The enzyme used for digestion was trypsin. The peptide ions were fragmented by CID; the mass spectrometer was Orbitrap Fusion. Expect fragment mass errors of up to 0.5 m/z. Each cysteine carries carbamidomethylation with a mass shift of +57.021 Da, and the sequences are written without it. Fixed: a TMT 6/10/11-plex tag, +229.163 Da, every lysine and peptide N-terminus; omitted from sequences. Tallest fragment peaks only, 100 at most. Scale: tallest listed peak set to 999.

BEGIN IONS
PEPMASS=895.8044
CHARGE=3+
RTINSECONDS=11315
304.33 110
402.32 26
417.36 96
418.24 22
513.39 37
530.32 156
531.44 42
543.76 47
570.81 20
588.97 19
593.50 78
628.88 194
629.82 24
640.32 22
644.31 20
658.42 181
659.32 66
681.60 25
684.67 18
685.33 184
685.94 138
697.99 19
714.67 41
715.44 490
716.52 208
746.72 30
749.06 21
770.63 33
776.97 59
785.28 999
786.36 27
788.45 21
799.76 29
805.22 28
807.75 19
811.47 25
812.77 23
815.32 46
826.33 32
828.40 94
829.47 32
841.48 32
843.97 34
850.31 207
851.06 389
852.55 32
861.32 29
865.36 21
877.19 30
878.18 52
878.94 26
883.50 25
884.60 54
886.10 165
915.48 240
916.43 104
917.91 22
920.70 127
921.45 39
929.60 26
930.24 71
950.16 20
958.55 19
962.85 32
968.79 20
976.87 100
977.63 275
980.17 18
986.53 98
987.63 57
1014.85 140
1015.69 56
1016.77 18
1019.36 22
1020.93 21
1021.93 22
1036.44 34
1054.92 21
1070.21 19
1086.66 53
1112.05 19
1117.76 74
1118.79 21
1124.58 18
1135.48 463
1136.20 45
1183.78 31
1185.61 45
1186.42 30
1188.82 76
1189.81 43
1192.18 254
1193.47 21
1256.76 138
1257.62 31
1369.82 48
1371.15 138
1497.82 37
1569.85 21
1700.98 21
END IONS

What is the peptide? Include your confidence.
AIDDPSEEVALQAMASLGQLLER
Confidence: 99%

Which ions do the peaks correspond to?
[(304.33, "y2"), (417.36, "y3"), (418.24, "y3 M+1"), (530.32, "y4"), (531.44, "y4 M+1"), (628.88, "b10++"), (640.32, "y5-H2O"), (644.31, "b4"), (658.42, "y5"), (659.32, "y5 M+1"), (685.33, "b11++"), (715.44, "y6"), (716.52, "y6 M+1"), (785.28, "b13++"), (828.40, "b6 or y7"), (850.31, "b14++"), (886.10, "b15++"), (915.48, "y8"), (916.43, "y8 M+1"), (920.70, "b16-H2O++ or y17-H2O++"), (976.87, "b17-H2O++"), (986.53, "y9"), (987.63, "y9 M+1"), (1014.85, "b18++"), (1086.66, "b8"), (1117.76, "y10"), (1118.79, "y10 M+1"), (1135.48, "b20++"), (1185.61, "b9"), (1186.42, "b9 M+1"), (1188.82, "y11"), (1189.81, "y11 M+1"), (1369.82, "b11"), (1497.82, "b12")]

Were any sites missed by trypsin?
None.